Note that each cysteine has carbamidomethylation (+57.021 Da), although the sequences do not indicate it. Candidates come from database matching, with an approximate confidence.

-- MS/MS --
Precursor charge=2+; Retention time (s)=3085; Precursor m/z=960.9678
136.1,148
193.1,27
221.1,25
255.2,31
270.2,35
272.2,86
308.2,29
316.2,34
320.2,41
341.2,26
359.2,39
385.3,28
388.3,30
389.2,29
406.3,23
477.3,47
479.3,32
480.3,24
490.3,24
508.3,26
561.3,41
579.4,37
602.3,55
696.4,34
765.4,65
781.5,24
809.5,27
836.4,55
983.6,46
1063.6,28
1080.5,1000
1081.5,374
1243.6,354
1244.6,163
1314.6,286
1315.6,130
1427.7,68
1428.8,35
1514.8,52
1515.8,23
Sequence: VGYSSLAYPFAYGCIPR (prob. 99%)
Formula: C90H129N21O24S
Precursor mass error: -1.5 ppm
Cleavages seen: 12 of 16
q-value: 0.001
Precursor neutral mass: 1919.921 Da
Residues whose order the peaks leave open: V1-Y3, G13-C14, P16-R17
Matched peaks:
136.1 → Y immonium
255.2 → y2-NH3+
272.2 → y2+
320.2 → b3+
385.3 → y3+
579.4 → a6+
602.3 → y5+
765.4 → y6+
836.4 → y7+
983.6 → y8+
1063.6 → y9-NH3+
1080.5 → y9+
1081.5 → y9+ M+1
1243.6 → y10+
1244.6 → y10+ M+1
1314.6 → y11+
1315.6 → y11+ M+1
1427.7 → y12+
1428.8 → y12+ M+1
1514.8 → y13+
1515.8 → y13+ M+1

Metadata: Protease for the digest: trypsin. Which instrument and fragmentation? Orbitrap Fusion and HCD. Fragment m/z values are accurate only to about 0.5.